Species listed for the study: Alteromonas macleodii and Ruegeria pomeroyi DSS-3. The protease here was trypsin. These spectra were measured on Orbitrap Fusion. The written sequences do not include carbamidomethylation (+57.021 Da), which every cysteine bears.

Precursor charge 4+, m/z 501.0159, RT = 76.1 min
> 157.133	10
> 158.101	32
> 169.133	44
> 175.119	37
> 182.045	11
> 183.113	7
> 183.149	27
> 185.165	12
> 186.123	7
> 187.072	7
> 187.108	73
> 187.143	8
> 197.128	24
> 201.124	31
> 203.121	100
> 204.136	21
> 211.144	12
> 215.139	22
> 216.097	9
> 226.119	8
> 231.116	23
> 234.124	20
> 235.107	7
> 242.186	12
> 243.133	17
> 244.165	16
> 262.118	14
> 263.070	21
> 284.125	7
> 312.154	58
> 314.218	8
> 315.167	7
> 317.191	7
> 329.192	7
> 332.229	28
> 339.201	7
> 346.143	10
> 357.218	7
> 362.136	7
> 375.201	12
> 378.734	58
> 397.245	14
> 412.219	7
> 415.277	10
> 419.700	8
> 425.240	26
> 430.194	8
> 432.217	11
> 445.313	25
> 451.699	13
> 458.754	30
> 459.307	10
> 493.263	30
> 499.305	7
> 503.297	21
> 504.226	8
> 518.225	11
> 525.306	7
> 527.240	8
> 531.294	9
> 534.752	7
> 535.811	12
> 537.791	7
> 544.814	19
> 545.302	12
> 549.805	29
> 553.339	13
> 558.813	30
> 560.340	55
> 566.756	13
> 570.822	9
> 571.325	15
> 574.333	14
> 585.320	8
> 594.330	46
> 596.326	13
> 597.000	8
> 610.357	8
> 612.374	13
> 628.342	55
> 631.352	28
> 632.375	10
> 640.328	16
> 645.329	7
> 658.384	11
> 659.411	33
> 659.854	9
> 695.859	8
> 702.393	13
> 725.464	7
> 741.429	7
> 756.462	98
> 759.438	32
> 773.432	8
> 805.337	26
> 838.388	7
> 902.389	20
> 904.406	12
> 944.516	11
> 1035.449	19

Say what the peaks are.
186.123 y2-H2O; 187.108 y2-NH3; 203.121 a2; 204.136 y2; 231.116 b2; 284.125 internal GEP; 312.154 internal PVD; 314.218 y3-H2O; 315.167 internal KGE; 332.229 y3; 346.143 b3; 362.136 internal VDM(+15.99); 378.734 y7++; 412.219 internal KGEP; 425.240 internal LPVD; 430.194 internal DKGE; 445.313 y4; 518.225 b9++; 560.340 y5; 566.756 b10++; 610.357 internal PVDLKG; 632.375 y12-NH3++; 659.411 y6; 756.462 y7; 1035.449 b9

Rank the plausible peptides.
{"MVDM(+15.99)LDKGEPLPVDLKGK": 0.95}

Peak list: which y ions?
y2, y3, y4, y5, y6 and y7.

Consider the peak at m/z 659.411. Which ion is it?
The identity of the m/z 659.411 peak is y6: the last 6 residues (VDLKGK), charge 1+.

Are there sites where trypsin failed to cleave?
The number of missed sites is 2: after K7 and K16.

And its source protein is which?
Fumarate hydratase class I (SPO1498, Q5LTB6, Ruegeria pomeroyi), residues 353 to 370.